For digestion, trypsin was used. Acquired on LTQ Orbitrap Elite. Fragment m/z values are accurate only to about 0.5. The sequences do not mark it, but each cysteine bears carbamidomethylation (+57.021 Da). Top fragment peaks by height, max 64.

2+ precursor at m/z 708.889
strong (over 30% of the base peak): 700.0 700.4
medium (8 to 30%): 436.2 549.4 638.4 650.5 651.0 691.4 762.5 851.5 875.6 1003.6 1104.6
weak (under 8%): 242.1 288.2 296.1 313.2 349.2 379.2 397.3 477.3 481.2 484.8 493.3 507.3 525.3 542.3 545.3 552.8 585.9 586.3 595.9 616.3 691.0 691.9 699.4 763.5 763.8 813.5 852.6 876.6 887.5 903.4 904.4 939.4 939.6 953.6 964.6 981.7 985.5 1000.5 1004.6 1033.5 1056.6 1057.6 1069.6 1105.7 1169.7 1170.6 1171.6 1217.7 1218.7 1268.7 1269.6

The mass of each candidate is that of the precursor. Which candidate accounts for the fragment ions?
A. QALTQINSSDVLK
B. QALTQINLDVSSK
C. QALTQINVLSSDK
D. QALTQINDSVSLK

C, peptide QALTQINVLSSDK.

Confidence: secure
Explained peaks: 313.2 -> b3+, 349.2 -> y3+, 397.3 -> b4-NH3+, 436.2 -> y4+, 525.3 -> b5-NH3+, 542.3 -> b5+, 549.4 -> y5+, 552.8 -> y10++, 638.4 -> b6-NH3+, 700.0 -> precursor-H2O++, 762.5 -> y7+, 763.5 -> y7+ isotope, 851.5 -> b8-NH3+, 852.6 -> b8-NH3+ isotope, 875.6 -> y8+, 876.6 -> y8+ isotope, 964.6 -> b9-NH3+, 981.7 -> b9+, 985.5 -> y9-H2O+, 1003.6 -> y9+, 1004.6 -> y9+ isotope, 1104.6 -> y10+, 1105.7 -> y10+ isotope, 1217.7 -> y11+, 1218.7 -> y11+ isotope